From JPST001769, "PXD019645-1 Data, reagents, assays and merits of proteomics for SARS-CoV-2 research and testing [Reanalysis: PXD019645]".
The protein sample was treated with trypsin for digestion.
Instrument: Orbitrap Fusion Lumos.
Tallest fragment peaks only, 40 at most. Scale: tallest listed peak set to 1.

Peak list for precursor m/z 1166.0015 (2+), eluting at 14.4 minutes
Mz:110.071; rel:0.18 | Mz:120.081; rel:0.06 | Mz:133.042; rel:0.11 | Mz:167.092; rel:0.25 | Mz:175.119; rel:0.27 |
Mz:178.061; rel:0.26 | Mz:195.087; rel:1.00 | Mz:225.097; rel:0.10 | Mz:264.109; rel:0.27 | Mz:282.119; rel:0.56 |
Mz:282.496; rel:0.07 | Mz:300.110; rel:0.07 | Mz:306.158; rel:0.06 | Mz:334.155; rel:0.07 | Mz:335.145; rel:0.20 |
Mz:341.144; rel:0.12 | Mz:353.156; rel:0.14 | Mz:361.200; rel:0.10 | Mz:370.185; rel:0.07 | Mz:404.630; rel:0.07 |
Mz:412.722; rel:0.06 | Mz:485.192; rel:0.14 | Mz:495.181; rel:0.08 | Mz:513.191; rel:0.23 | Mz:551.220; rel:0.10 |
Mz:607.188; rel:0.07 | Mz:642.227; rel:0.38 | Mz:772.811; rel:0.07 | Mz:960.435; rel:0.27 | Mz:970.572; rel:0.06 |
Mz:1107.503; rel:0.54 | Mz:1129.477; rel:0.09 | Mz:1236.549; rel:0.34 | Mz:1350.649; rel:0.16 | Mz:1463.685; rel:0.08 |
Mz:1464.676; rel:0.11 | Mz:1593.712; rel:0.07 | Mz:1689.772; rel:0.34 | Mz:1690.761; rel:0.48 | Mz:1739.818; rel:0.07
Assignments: {"175.119": "y1 +R", "361.200": "y2 +W", "960.435": "y7", "1107.503": "y8 +F", "1236.549": "y9 +E", "1463.685": "y11 +NL", "1689.772": "y13 +PE", "195.087": "b2 +GH", "282.119": "b3 +S", "353.156": "b4 +A", "513.191": "b5 +C[+57.0215]", "642.227": "b6 +E", "264.109": "b3-H2O", "335.145": "b4-H2O", "495.181": "b5-H2O", "167.092": "a2", "485.192": "a5", "225.097": "HS internal", "306.158": "FW-CO internal", "334.155": "FW internal", "341.144": "PEN internal", "110.071": "imm H", "120.081": "imm F", "133.042": "imm C(cam)", "1690.761": "y13 iso1"}
Proposed sequence: GHSAC[+57.0215]EPENLEFSSFMFWR, 0.99
Calculated mass: 2329.9885 Da | Precursor error: -0.0 ppm | Explained intensity: 82% | Bond coverage: 11 of 18 | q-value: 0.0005 | Measured neutral mass: 2329.988 Da | Residues the ladder does not order: G1-H2, P7-E8, N9-L10, S13-F17